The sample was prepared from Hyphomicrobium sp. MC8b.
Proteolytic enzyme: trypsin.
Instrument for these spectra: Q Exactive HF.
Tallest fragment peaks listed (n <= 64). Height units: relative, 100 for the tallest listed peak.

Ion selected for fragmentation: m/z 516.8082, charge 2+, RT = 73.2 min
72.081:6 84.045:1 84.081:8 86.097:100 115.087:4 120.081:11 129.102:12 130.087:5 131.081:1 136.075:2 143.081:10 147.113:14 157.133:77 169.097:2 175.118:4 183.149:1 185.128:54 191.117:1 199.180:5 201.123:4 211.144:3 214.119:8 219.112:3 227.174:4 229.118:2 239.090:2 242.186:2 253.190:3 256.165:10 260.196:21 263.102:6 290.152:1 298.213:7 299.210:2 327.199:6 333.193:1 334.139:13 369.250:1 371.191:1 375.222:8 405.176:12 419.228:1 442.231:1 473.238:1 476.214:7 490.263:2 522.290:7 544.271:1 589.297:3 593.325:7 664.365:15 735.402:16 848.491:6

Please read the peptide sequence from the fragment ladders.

The precursor at m/z 516.8082 with charge 2+ has a neutral mass of 1031.602 Da.

y-ion ladder, read starting at the C-terminus, from H2O plus a proton (19.018):
y1 147.113: +128.095 = K
y2 260.196: +113.083 = L/I
y3 375.222: +115.026 = D
y4 522.290: +147.068 = F
y5 593.325: +71.035 = A
y6 664.365: +71.040 = A
y7 735.402: +71.037 = A
y8 848.491: +113.089 = L/I
Beyond the last y ion, up to the whole peptide (MH+): 184.12 = possibly A + L/I

With a proton (1.007) as the starting point, the b ladder from the N-terminus reads:
b2 185.128: +184.121 = possibly A + L/I
b3 298.213: +113.085 = L/I
b4 369.250: +71.037 = A

Result: [184.121]LAAAFDLK, incomplete where a mass is shown. I and L are not distinguished.

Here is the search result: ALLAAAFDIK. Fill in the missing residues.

Gap 184.121 -> AL (184.121)
Calculated mass 1031.602 Da; observed 1031.602 Da.

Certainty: 99%
Fragment matches: 84.08 -> immonium K-NH3 | 86.10 -> immonium L/I | 115.09 -> int AA-CO | 120.08 -> immonium F | 129.10 -> y1-H2O | 130.09 -> y1-NH3 | 143.08 -> int AA | 147.11 -> y1 | 157.13 -> a2 | 185.13 -> b2 | 191.12 -> int AF-CO | 199.18 -> int LL-CO | 201.12 -> int DI-CO | 214.12 -> int AAA | 219.11 -> int AF | 227.17 -> int LL | 229.12 -> int DI | 242.19 -> y2-H2O | 256.17 -> int LAA | 260.20 -> y2 | 263.10 -> int FD | 290.15 -> int AAF | 298.21 -> b3 | 327.20 -> int LAAA | 334.14 -> int AFD | 369.25 -> b4 | 375.22 -> y3 | 405.18 -> int AAFD | 522.29 -> y4 | 593.33 -> y5 | 664.37 -> y6 | 735.40 -> y7 | 848.49 -> y8